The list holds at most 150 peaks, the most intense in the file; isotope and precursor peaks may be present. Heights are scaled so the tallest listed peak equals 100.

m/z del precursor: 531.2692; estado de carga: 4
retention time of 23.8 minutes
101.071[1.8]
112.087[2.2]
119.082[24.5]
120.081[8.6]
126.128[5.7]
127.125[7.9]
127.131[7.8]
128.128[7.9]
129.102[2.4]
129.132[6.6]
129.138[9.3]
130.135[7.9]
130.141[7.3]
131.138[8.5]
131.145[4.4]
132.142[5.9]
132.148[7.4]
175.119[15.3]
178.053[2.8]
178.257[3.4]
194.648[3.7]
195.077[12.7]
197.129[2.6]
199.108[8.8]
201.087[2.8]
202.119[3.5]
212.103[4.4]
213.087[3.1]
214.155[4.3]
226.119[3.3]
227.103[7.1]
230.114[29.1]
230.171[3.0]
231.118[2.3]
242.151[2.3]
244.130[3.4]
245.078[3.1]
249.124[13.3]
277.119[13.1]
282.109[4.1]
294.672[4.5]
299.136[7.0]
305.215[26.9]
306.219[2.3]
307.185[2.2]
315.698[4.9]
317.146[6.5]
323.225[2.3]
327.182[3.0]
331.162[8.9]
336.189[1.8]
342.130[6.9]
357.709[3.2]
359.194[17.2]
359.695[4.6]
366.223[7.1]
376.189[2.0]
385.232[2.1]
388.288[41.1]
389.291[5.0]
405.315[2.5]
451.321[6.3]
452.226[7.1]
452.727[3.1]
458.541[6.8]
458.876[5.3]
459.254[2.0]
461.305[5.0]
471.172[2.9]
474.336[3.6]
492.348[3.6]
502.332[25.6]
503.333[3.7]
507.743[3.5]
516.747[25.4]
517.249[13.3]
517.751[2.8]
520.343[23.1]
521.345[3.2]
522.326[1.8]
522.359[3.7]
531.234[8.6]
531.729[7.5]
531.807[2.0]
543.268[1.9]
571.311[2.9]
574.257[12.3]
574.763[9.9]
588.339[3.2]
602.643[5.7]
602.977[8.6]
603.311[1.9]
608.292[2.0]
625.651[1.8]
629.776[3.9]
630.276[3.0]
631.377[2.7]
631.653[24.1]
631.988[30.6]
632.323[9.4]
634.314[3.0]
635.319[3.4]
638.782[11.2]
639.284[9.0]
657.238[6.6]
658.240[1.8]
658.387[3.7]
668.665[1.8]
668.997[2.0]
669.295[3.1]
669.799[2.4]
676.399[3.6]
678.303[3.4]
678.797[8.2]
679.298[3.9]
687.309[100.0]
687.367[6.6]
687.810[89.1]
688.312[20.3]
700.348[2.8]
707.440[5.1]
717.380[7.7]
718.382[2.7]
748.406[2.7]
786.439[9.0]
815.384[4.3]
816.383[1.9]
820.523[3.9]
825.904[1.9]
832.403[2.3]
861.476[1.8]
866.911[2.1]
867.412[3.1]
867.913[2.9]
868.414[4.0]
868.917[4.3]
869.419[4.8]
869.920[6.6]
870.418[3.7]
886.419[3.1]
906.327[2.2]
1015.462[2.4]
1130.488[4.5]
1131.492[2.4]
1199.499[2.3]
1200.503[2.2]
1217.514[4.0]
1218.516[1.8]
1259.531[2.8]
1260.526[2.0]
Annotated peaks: imm Q (101.071); imm R-NH3 (112.087); reporter ion (126.128); reporter ion (127.125); reporter ion (127.131); reporter ion (128.128); reporter ion (129.132); reporter ion (129.138); reporter ion (130.135); reporter ion (130.141); reporter ion (131.138); reporter ion (131.145); reporter ion (132.142); reporter ion (132.148); y1 (175.119); int PE-CO (199.108); int EA (201.087); a2 (202.119); b2-H2O (212.103); b2-NH3 (213.087); int PE (227.103); b2 (230.114); b2 isotope (231.118); int ED (245.078); y4++ (294.672); b3-H2O (299.136); cleaved tag (305.215); cleaved tag isotope (306.219); b3 (317.146); int PED (342.130); y5++ (359.194); y5++ isotope (359.695); b4-H2O++ (366.223); y3-NH3 (385.232); y7++ (452.226); y7++ isotope (452.727); y11+++ (458.541); y11+++ isotope (458.876); int PEDE (471.172); int SK(tmtpro)-CO (492.348); int SK(tmtpro)-H2O (502.332); int SK(tmtpro)-H2O isotope (503.333); y8-H2O++ (507.743); y8++ (516.747); y8++ isotope (517.249); y8++ 2nd isotope (517.751); int SK(tmtpro) (520.343); int SK(tmtpro) isotope (521.345); int EWAR (543.268); y4-NH3 (571.311); y9++ (574.257); y9++ isotope (574.763); y4 (588.339); y12+++ (602.643); y12+++ isotope (602.977); y12+++ 2nd isotope (603.311); y10-H2O++ (629.776); y10-H2O++ isotope (630.276); y13+++ (631.653); y13+++ isotope (631.988); y13+++ 2nd isotope (632.323); y10++ (638.782); y10++ isotope (639.284); int PEDEAD (657.238); int PEDEAD isotope (658.240); y11-H2O++ (678.303); y11-NH3++ (678.797); y11-NH3++ isotope (679.298); y11++ (687.309); y11++ isotope (687.810); y11++ 2nd isotope (688.312); y5-NH3 (700.348); y5 (717.380); y5 isotope (718.382); y6-NH3 (815.384); y6-NH3 isotope (816.383); y6 (832.403); y7-NH3 (886.419); y8-NH3 (1015.462); y9-NH3 (1130.488); y9-NH3 isotope (1131.492); y10-NH3 (1259.531); y10-NH3 isotope (1260.526)
Sequences that fit:
- TQSK(tmtpro)PEDEADEWARR [near certain, 99%]
Mods: a TMTpro tag on K4
Elemental formula: C83[13C]7H141N25[15N]2O32
Calculated mass: 2121.0411 Da
Mass error: +3.1 ppm
Explained intensity: 71%
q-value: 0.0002
Protein's organism: Mus musculus
Neutral mass: 2121.048 Da

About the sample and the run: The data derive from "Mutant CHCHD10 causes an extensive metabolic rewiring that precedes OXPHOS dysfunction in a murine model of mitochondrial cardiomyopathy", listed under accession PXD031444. Sample: Mus musculus. Conditions of this sample: material: heart. Enzyme used for proteolysis: trypsin. MS/MS on Orbitrap Fusion Lumos, fragmentation by HCD.